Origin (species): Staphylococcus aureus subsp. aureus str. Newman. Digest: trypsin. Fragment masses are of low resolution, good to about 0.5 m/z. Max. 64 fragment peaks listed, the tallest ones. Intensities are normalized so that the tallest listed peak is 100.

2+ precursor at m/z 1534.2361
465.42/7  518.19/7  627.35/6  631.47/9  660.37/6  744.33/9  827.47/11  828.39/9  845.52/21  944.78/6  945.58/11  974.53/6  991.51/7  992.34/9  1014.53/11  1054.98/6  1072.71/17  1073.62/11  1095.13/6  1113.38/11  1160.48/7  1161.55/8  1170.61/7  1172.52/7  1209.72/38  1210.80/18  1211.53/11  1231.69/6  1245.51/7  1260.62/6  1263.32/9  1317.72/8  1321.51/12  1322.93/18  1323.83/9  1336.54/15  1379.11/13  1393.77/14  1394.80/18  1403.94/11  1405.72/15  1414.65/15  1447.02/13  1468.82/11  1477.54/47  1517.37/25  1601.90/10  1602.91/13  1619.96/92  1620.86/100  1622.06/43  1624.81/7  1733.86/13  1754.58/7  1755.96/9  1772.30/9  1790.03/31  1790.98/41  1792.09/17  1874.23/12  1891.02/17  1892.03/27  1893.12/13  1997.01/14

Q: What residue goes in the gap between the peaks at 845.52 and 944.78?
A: It works out to 99.26, which fits valine (V) (residue mass 99.07).

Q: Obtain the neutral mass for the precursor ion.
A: From (m/z − 1.00728) × 2 we get 3066.458 Da.

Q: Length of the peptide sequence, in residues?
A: 26 residues long.

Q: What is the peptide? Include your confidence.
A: DAQNNWDFWTGLPEALHQVTILMSDR[Label:13C(6)15N(4)] (prob. 99%)

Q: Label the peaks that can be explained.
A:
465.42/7 [unknown]  518.19/7 [y(4)]  627.35/6 [unknown]  631.47/9 [y(5)]  660.37/6 [unknown]  744.33/9 [y(6)]  827.47/11 [y(7)-H2O or b(7)-NH3]  828.39/9 [unknown]  845.52/21 [y(7)]  944.78/6 [y(8)]  945.58/11 [unknown]  974.53/6 [b(8)-NH3]  991.51/7 [b(8)]  992.34/9 [unknown]  1014.53/11 [unknown]  1054.98/6 [unknown]  1072.71/17 [y(9)]  1073.62/11 [y(9) 13C]  1095.13/6 [unknown]  1113.38/11 [unknown]  1160.48/7 [b(9)-NH3]  1161.55/8 [unknown]  1170.61/7 [unknown]  1172.52/7 [unknown]  1209.72/38 [y(10)]  1210.80/18 [y(10) 13C]  1211.53/11 [unknown]  1231.69/6 [unknown]  1245.51/7 [unknown]  1260.62/6 [b(10)-H2O]  1263.32/9 [y(21)++]  1317.72/8 [b(11)-H2O]  1321.51/12 [unknown]  1322.93/18 [y(11)]  1323.83/9 [y(11) 13C]  1336.54/15 [unknown]  1379.11/13 [unknown]  1393.77/14 [y(12)]  1394.80/18 [unknown]  1403.94/11 [unknown]  1405.72/15 [unknown]  1414.65/15 [unknown]  1447.02/13 [unknown]  1468.82/11 [unknown]  1477.54/47 [unknown]  1517.37/25 [unknown]  1601.90/10 [y(14)-H2O]  1602.91/13 [y(14)-NH3]  1619.96/92 [y(14)]  1620.86/100 [y(14) 13C]  1622.06/43 [unknown]  1624.81/7 [unknown]  1733.86/13 [unknown]  1754.58/7 [unknown]  1755.96/9 [unknown]  1772.30/9 [unknown]  1790.03/31 [y(16)]  1790.98/41 [y(16) 13C]  1792.09/17 [unknown]  1874.23/12 [unknown]  1891.02/17 [y(17)]  1892.03/27 [unknown]  1893.12/13 [unknown]  1997.01/14 [unknown]

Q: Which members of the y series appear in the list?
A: y4, y5, y6, y7, y8, y9, y10, y11, y12, y14, y16, y17 and y21.

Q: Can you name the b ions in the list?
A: b8.